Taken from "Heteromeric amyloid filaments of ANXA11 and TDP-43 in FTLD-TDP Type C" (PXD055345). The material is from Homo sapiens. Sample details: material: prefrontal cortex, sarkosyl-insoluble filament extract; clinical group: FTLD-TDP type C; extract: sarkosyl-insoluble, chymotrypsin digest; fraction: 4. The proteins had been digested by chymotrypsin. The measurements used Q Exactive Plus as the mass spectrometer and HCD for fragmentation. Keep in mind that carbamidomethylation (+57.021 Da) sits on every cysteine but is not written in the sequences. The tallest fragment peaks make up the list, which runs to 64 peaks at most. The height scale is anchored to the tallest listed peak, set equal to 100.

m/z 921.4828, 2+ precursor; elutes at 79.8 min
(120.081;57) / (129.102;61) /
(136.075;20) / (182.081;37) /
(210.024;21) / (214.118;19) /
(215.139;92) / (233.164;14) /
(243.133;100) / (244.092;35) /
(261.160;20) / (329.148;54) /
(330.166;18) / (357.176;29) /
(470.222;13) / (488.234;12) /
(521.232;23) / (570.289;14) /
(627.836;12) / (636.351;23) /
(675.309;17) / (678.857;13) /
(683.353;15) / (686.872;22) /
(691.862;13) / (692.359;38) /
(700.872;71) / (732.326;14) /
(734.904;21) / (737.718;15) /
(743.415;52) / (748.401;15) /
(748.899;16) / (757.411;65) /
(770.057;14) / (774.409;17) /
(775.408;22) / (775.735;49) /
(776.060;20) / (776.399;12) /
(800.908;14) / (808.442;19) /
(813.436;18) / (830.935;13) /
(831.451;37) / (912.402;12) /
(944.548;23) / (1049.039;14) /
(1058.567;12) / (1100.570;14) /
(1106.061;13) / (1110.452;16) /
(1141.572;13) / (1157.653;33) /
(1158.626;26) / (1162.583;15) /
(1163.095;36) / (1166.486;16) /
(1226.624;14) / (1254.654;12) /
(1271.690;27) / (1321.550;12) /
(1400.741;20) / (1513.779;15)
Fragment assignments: 182.081 [y1 +Y], 329.148 [y2 +F], 1226.624 [y10], 243.133 [b2 +LE], 330.166 [b3 +S], 488.234 [b5 +SA], 831.451 [b8 +KSK], 944.548 [b9 +I], 1058.567 [b10 +N], 1157.653 [b11 +V], 1271.690 [b12 +N], 636.351 [b12^2], 1400.741 [b13 +E], 700.872 [b13^2], 757.411 [b14^2 +I], 830.935 [b15^2 +F], 470.222 [b5-18], 813.436 [b8-18], 1254.654 [b12-17], 627.836 [b12-17^2], 691.862 [b13-18^2], 692.359 [b13-17^2], 748.401 [b14-18^2], 748.899 [b14-17^2], 215.139 [a2], 214.118 [NV internal], 233.164 [IF-28 internal], 244.092 [NE internal], 261.160 [IF internal], 357.176 [NEI internal], 120.081 [imm. F], 136.075 [imm. Y]
Proposed peptides:
1) LESSAKSKINVNEIFY 99%
Mods: none
Elemental formula: C83H132N20O27
Mass error: -3.3 ppm
Share of listed intensity explained: 60%
Cleavages seen: 12 of 15
Order taken from the database: L1-E2, S4-A5, S7-K8